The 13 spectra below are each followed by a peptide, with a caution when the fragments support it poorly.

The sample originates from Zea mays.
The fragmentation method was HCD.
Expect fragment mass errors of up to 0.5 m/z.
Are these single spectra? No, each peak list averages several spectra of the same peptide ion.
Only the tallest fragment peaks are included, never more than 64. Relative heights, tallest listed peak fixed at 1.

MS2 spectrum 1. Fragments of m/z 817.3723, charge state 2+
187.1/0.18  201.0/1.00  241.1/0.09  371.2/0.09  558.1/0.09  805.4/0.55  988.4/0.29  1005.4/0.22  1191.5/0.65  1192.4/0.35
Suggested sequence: AEELGEQGMVDEAQK
Estimated probability: 60%
Peak annotations:
y9	1005.4
y11	1191.5
b2	201.0
y9-NH3	988.4
y11 isotope	1192.4

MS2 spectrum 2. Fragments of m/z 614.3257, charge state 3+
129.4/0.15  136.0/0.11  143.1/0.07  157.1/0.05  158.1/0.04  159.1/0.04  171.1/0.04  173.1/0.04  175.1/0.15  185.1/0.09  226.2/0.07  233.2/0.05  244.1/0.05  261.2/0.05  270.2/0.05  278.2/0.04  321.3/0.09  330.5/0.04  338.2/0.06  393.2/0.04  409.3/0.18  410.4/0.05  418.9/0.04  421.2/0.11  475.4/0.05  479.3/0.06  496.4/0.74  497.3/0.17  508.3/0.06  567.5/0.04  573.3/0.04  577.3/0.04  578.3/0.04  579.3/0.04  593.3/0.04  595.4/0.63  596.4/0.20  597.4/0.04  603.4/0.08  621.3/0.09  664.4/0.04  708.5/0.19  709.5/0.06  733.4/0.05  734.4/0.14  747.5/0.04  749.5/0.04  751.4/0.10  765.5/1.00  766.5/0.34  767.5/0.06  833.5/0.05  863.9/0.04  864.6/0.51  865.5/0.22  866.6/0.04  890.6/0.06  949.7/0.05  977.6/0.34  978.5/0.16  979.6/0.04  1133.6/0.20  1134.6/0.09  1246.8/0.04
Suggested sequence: DKPYC(+57.02)SLLVGLVSAYR
Estimated probability: 99%
Bonds covered: 12 of 15
Peak annotations:
y1	175.1
y2	338.2
y3	409.3
y4	496.4
y5	595.4
y6	708.5
y7	765.5
y8	864.6
b2	244.1
b3^2+	171.1
b5	664.4
b6	751.4
b10	1133.6
b10^2+	567.5
b11	1246.8
y2-NH3	321.3
y4-NH3	479.3
y5-H2O	577.3
y7-H2O	747.5
b2-H2O	226.2
b6-H2O	733.4
b6-NH3	734.4
b8 or y9	977.6
imm Y	136.0
y3 isotope	410.4
y4 isotope	497.3
y5 isotope	596.4
y6 isotope	709.5
y7 isotope	766.5
y8 isotope	865.5
b10 isotope	1134.6

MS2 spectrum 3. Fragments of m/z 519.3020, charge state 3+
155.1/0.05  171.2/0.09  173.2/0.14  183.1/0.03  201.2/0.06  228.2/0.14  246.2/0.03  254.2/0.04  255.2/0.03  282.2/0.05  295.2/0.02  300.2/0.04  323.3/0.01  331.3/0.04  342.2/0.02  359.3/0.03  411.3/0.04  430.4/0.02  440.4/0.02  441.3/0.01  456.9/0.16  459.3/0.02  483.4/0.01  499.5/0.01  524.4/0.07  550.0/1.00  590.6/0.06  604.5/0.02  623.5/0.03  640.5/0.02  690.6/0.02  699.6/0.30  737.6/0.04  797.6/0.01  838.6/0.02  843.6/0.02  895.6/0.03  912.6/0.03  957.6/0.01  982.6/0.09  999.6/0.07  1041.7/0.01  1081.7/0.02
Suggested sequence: ASSIVVSGTNVIRPR
Estimated probability: 99%
Bonds covered: 6 of 14
Peak annotations:
y8	912.6
y8^2+	456.9
y9	999.6
y10^2+	550.0
y13^2+	699.6
b3	246.2
b4	359.3
y2-H2O	254.2
y3-NH3	411.3
y4-NH3	524.4
y5-NH3	623.5
y6-NH3	737.6
y8-NH3	895.6
y9-NH3	982.6
b3-H2O	228.2
b4-H2O^2+	171.2
b5-H2O	440.4
a4	331.3

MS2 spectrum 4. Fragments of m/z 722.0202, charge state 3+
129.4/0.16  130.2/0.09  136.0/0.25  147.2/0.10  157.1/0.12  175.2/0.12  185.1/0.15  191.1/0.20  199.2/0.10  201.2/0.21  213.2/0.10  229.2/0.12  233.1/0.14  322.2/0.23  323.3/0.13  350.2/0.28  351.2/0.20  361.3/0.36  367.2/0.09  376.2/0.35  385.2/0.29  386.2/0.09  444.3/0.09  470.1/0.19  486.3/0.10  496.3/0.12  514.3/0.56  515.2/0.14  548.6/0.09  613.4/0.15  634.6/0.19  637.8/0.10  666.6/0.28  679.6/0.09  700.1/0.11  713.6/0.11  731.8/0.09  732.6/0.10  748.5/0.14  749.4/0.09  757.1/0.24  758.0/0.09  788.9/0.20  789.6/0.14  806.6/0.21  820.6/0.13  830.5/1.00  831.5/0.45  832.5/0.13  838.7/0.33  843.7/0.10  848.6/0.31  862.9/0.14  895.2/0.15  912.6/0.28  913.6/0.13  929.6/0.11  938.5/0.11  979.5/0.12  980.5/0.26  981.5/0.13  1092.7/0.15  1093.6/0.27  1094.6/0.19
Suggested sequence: DLM(+15.99)IVNMGPQHPSM(+15.99)HGVLR
Estimated probability: 99%
Bonds covered: 9 of 18
Peak annotations:
y1	175.2
y4	444.3
y8	912.6
y11^2+	637.8
y13^2+	731.8
y14^2+	788.9
y15^2+	838.7
y16^2+	895.2
b2	229.2
b3	376.2
y1-H2O	157.1
a2	201.2
y12^2+ or b12-H2O^2+	666.6
y8 isotope	913.6

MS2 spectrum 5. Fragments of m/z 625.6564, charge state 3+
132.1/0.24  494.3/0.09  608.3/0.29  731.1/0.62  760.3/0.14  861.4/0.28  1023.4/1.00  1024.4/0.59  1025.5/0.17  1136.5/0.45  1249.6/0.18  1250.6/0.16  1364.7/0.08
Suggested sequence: DLWPNLLYTYQVGHR
Estimated probability: 90%
Bonds covered: 4 of 14
Peak annotations:
y8	1023.4
y9	1136.5
y10	1249.6
y12^2+	731.1
b4-H2O	494.3
b5-H2O	608.3
y8 isotope	1024.4
y10 isotope	1250.6

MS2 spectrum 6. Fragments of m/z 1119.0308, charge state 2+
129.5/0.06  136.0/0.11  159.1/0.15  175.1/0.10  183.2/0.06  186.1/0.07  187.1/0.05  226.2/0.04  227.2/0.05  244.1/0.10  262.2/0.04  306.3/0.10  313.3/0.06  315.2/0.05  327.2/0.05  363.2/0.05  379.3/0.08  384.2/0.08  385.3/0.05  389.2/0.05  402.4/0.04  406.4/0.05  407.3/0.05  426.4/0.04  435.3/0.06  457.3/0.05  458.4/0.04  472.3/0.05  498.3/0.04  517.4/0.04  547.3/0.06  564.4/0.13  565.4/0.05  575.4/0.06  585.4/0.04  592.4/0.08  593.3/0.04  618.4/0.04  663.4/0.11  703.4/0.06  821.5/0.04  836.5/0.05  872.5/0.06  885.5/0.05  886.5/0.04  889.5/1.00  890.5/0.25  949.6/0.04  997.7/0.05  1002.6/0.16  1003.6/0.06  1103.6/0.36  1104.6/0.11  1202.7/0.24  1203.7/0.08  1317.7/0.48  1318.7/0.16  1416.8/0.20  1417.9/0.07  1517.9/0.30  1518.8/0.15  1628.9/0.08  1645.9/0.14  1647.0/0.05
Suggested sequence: ANYGWQTVDVTIPEVEEMR
Estimated probability: 99%
Bonds covered: 15 of 18
Peak annotations:
y1	175.1
y2	306.3
y3	435.3
y4	564.4
y5	663.4
y7	889.5
y8	1002.6
y9	1103.6
y10	1202.7
y11	1317.7
y12	1416.8
y13	1517.9
y14	1645.9
b2	186.1
b4	406.4
b5	592.4
b7	821.5
y4-NH3	547.3
y7-NH3	872.5
y14-NH3	1628.9
b4-NH3	389.2
b5-NH3	575.4
b6-NH3	703.4
imm Y	136.0
imm W	159.1
y4 isotope	565.4
b5 isotope	593.3
y7 isotope	890.5
y8 isotope	1003.6
y9 isotope	1104.6
y10 isotope	1203.7
y11 isotope	1318.7
y13 isotope	1518.8
y14 isotope	1647.0

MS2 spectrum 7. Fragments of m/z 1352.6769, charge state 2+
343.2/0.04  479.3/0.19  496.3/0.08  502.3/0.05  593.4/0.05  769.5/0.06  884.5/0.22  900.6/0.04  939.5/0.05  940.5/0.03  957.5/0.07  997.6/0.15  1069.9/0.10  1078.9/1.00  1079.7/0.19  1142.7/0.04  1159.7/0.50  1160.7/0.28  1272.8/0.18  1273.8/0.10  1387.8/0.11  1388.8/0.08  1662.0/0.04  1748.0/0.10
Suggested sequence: EGSFQPPTISSSVDLPQQVDIFGQK
Estimated probability: 90%
Bonds covered: 6 of 24
Peak annotations:
y4	479.3
y10	1159.7
y11	1272.8
y12	1387.8
y16	1748.0
y20^2+	1078.9
b9	957.5
y20-H2O^2+	1069.9
b9-H2O	939.5
y10 isotope	1160.7
y11 isotope	1273.8
y12 isotope	1388.8

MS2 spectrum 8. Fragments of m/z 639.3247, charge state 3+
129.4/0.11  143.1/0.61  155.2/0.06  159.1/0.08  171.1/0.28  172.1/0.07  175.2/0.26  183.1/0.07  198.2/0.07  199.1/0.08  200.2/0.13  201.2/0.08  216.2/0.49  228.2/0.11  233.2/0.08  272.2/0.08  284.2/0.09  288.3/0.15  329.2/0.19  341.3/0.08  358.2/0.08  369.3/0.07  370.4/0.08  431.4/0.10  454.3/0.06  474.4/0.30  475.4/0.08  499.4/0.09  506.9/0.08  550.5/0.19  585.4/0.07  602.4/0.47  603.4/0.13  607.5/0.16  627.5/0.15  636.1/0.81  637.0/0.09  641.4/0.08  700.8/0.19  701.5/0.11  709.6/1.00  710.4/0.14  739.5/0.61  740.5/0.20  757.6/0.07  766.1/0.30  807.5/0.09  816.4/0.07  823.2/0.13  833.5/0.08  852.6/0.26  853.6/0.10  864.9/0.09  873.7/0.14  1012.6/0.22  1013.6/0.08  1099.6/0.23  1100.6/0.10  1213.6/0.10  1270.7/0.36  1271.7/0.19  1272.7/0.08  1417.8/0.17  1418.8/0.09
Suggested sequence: AVTNLFGNSC(+57.02)LHQWLR
Estimated probability: 99%
Bonds covered: 14 of 15
Peak annotations:
y1	175.2
y2	288.3
y3	474.4
y4	602.4
y5	739.5
y5^2+	370.4
y6	852.6
y7	1012.6
y7^2+	506.9
y8	1099.6
y8^2+	550.5
y9	1213.6
y9^2+	607.5
y10	1270.7
y10^2+	636.1
y11	1417.8
y11^2+	709.6
y12^2+	766.1
y13^2+	823.2
y14^2+	873.7
b2	171.1
b3	272.2
b5	499.4
y4-NH3	585.4
b4-NH3	369.3
a2	143.1
imm W	159.1
y3 isotope	475.4
y4 isotope	603.4
y5 isotope	740.5
y6 isotope	853.6
y7 isotope	1013.6
y8 isotope	1100.6
y10 isotope	1271.7
y11 isotope	1418.8

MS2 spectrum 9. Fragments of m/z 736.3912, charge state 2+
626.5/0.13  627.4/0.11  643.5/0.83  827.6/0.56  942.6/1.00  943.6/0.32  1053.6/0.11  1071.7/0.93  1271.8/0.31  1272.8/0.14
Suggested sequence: AESLEDAIQIINR
Estimated probability: 90%
Bonds covered: 5 of 12
Peak annotations:
y5	643.5
y7	827.6
y8	942.6
y9	1071.7
y11	1271.8
y5-NH3	626.5
b10-NH3 or y9-H2O	1053.6
y8 isotope	943.6
y11 isotope	1272.8

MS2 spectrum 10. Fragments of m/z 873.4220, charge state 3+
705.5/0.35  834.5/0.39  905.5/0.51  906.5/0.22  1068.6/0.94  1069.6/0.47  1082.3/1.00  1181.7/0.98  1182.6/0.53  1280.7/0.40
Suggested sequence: DGGLLMQLDGNSHVIYAETEAAGTR
Estimated probability: 90%
Bonds covered: 7 of 24
Peak annotations:
y7	705.5
y8	834.5
y9	905.5
y10	1068.6
y11	1181.7
y12	1280.7
y20^2+	1082.3
y9 isotope	906.5
y10 isotope	1069.6
y11 isotope	1182.6

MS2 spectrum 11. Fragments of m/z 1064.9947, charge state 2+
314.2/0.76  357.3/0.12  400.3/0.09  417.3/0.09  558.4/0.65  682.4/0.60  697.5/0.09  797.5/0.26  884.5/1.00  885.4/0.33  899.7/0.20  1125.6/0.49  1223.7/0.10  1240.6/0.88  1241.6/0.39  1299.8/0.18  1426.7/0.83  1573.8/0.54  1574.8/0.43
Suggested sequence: AELLEFWDQISDTSFDGR
Estimated probability: 90%
Bonds covered: 8 of 17
Peak annotations:
y6	682.4
y7	797.5
y8	884.5
y10	1125.6
y11	1240.6
y12	1426.7
y13	1573.8
b3	314.2
y11-NH3	1223.7
y15-H2O^2+	899.7
y8 isotope	885.4
y11 isotope	1241.6
y13 isotope	1574.8

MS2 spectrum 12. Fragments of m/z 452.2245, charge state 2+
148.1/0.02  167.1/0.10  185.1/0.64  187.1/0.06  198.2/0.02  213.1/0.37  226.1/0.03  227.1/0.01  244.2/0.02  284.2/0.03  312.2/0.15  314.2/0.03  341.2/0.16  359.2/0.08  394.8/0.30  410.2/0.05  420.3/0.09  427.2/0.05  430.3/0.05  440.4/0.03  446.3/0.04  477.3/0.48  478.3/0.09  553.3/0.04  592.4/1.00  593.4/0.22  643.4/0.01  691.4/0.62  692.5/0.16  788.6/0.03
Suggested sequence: DPVDGSVSK
Estimated probability: 99%
Bonds covered: 5 of 8
Peak annotations:
y4	420.3
y5	477.3
y6	592.4
y7	691.4
y8	788.6
y8^2+	394.8
b2	213.1
b3	312.2
b4	427.2
b4-NH3	410.2
b6-H2O	553.3
a2	185.1
a3	284.2
y5 isotope	478.3
y6 isotope	593.4
y7 isotope	692.5

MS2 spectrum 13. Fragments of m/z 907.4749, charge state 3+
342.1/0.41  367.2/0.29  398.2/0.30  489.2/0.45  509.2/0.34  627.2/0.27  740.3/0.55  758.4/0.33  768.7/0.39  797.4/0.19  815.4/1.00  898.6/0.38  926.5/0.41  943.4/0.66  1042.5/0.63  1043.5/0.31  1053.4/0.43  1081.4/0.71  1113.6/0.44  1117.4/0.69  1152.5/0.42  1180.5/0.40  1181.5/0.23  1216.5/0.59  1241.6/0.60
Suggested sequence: DPNVTVNPDEVVSLGAAVQGGVLAGDVK
Estimated probability: 90%
Bonds covered: 10 of 27
Peak annotations:
y5	489.2
y8	758.4
y9	815.4
y10	943.4
y11	1042.5
y12	1113.6
y14	1241.6
b10	1081.4
b11	1180.5
b15^2+	768.7
y9-H2O	797.4
y10-NH3	926.5
b5-H2O	509.2
b7 or b14^2+	740.3
b24^2+ or a11	1152.5
y11 isotope	1043.5
b11 isotope	1181.5